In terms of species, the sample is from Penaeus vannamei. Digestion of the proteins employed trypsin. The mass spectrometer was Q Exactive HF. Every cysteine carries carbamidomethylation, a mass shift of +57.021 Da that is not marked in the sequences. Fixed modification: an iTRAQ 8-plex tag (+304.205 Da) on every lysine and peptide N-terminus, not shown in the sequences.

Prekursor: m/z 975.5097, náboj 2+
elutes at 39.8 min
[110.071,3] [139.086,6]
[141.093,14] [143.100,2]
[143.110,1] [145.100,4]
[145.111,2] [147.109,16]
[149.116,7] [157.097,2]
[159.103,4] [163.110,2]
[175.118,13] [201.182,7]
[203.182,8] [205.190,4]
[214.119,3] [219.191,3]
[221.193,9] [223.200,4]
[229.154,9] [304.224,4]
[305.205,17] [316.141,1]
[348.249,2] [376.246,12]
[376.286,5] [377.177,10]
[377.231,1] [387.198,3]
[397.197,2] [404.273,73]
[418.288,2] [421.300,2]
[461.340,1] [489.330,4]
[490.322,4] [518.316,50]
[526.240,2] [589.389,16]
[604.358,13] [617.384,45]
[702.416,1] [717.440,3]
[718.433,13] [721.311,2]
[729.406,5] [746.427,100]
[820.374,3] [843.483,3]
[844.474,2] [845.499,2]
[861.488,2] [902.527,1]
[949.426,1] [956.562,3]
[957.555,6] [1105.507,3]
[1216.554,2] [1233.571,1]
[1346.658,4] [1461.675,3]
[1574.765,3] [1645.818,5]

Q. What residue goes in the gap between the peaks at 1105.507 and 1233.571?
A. The gap equals 128.064 and corresponds to glutamine (Q), which has a residue mass of 128.059.

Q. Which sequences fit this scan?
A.
- AIDIQGVEVGTADSDR (confident, 99%)

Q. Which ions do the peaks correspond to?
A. 604.358 = b3 | 175.118 = y1 | 376.246 = b1 | 377.177 = y3 | 1346.658 = y13 | 489.330 = b2 | 717.440 = b4 | 1105.507 = y11 | 820.374 = y8 | 1574.765 = y15 | 1461.675 = y14 | 845.499 = b5 | 1216.554 = y12-NH3 | 348.249 = a1 | 721.311 = y7 | 461.340 = a2 | 902.527 = b6 | 949.426 = y9 | 1233.571 = y12

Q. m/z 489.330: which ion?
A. That peak, m/z 489.330, is b2: the first 2 residues (AI), charge 1+.

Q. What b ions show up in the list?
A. b1, b2, b3, b4, b5 and b6.

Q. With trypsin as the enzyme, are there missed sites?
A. Zero missed sites.